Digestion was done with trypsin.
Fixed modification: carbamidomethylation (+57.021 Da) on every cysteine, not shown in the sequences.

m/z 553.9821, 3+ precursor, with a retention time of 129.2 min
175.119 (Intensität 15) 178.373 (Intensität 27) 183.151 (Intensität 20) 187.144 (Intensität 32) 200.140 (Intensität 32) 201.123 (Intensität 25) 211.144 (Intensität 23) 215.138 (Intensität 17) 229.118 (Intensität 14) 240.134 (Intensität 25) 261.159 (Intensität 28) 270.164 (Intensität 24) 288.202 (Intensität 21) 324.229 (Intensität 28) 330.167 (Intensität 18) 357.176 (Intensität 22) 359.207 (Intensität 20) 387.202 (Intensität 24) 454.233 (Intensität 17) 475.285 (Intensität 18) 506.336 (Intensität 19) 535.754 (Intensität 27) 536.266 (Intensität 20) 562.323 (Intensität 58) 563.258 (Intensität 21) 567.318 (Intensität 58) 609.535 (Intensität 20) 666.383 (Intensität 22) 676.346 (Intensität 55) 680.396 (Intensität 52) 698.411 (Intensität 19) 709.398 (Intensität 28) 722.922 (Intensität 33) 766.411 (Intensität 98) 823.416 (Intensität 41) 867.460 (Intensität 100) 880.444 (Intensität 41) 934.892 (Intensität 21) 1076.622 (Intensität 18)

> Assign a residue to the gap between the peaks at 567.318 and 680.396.
Observed 113.078, residue mass 113.084, matched to leucine or isoleucine (L/I).

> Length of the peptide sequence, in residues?
Its length is 15 residues.

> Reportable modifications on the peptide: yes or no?
No reportable modification.

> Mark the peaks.
int PI-CO	183.151
int LT-CO	187.144
a2	201.123
int PI	211.144
int LT	215.138
b2	229.118
y2	261.159
int PII	324.229
b3	357.176
b4	454.233
y4	475.285
y5	562.323
b5	567.318
b6	680.396
y6	709.398
y7	766.411
y8	867.460

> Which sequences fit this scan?
LDQPIILTGFSTLNK, probability 0.99